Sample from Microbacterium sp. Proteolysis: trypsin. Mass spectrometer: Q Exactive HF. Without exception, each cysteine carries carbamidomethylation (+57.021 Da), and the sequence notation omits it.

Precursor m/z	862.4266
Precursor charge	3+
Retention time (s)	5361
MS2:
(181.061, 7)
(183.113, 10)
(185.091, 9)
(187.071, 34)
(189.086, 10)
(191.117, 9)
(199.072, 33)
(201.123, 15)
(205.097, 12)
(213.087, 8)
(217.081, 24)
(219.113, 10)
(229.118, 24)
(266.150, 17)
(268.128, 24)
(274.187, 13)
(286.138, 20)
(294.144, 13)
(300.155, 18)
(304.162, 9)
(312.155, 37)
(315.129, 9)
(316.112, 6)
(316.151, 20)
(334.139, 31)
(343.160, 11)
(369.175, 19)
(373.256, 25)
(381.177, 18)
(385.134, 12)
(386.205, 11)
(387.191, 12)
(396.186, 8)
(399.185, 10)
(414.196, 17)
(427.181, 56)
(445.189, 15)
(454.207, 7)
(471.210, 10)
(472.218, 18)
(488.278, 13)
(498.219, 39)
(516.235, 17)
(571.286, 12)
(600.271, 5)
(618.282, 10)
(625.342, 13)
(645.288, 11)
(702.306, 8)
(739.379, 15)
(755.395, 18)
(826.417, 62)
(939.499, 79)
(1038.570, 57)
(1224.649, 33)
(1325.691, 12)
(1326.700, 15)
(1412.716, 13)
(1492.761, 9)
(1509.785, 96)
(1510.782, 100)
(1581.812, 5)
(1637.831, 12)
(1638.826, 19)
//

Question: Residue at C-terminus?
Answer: Arginine [R].

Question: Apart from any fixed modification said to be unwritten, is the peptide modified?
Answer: No modifications to list.

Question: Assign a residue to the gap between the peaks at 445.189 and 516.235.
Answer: The spacing of 71.046 matches alanine (A), whose residue mass is 71.037.

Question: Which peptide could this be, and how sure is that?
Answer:
1. ESLDAFGEVGAPSTWVLSNHDVVR (0.99)

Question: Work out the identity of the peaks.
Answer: internal-SL-H2O = 183.113; internal-PS = 185.091; internal-DA = 187.071; a2 = 189.086; internal-AF-CO = 191.117; b2-H2O = 199.072; internal-SL = 201.123; internal-FG = 205.097; b2 = 217.081; internal-AF = 219.113; internal-LD = 229.118; internal-GEV-H2O = 268.128; y2 = 274.187; internal-GEV = 286.138; internal-LDA = 300.155; b3-H2O = 312.155; internal-SLD = 316.151; internal-DAF = 334.139; internal-GEVG = 343.160; y3 = 373.256; b4-H2O = 427.181; b4 = 445.189; internal-PSTW = 472.218; y4 = 488.278; b5-H2O = 498.219; b5 = 516.235; internal-PSTWV = 571.286; y5 = 625.342; b6-H2O = 645.288; b7-H2O = 702.306; y6 = 739.379; y13^2+ = 755.395; y7 = 826.417; y8 = 939.499; y9 = 1038.570; y10 = 1224.649; y11 = 1325.691; y11 M+1 = 1326.700; y12 = 1412.716; y13-NH3 = 1492.761; y13 = 1509.785; y13 M+1 = 1510.782; y15 = 1637.831; y15 M+1 = 1638.826

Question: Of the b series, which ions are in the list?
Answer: b2, b4 and b5.

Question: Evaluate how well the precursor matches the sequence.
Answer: A theoretical m/z of 862.4259 puts the error at +0.8 ppm.